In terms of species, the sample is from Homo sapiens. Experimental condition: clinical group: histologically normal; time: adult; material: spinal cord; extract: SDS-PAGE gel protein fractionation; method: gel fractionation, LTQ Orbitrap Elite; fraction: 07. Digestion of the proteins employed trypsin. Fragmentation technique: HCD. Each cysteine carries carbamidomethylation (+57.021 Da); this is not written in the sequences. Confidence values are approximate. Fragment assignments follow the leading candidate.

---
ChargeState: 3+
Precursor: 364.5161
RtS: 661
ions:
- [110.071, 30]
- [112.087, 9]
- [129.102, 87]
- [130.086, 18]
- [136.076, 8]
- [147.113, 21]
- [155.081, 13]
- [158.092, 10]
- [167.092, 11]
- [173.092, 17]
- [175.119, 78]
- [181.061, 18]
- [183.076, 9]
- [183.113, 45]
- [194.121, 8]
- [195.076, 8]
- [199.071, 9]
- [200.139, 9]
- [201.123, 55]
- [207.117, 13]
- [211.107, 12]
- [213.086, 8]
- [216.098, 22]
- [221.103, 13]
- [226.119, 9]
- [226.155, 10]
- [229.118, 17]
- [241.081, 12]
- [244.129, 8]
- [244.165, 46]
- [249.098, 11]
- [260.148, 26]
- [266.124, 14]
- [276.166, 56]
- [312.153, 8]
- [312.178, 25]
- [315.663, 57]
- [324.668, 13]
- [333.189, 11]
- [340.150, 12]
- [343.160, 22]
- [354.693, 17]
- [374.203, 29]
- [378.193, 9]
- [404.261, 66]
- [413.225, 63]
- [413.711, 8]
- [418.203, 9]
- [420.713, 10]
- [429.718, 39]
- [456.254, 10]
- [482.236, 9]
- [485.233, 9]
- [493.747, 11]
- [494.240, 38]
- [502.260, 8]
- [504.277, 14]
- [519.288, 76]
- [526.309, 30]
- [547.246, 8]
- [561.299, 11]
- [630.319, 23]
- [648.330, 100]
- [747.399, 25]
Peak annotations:
| m/z | ion |
|---|---|
| 175.119 | y1 +R |
| 276.166 | y2 +T |
| 404.261 | y3 +K |
| 519.288 | y4 +D |
| 260.148 | y4(2+) |
| 648.330 | y5 +E |
| 324.668 | y5(2+) |
| 747.399 | y6 +V |
| 374.203 | y6(2+) |
| 216.098 | b2 +SQ |
| 158.092 | y1-17 |
| 194.121 | y3-17(2+) |
| 502.260 | y4-17 |
| 630.319 | y5-18 |
| 315.663 | y5-18(2+) |
| 429.718 | y7-18(2+) |
| 493.747 | y8-18(2+) |
| 494.240 | y8-17(2+) |
| 199.071 | b2-17 |
| 201.123 | int(EV-28) |
| 211.107 | int(EV-18) |
| 229.118 | int(EV) |
| 244.129 | int(DK) |
| 112.087 | Imm-R-17 |
Proposed peptides:
- SQEVEDKTR, probability 99%
PTMs: none | Chemical formula: C43H74N14O19 | Theoretical neutral mass: 1090.5255 Da | Matched intensity: 53% | Bond coverage: 7 of 8 | Protein: Kinesin heavy chain isoform 5C (KIF5C, O60282) | Position in protein: 502-510 | Residues the ladder does not order: S1-Q2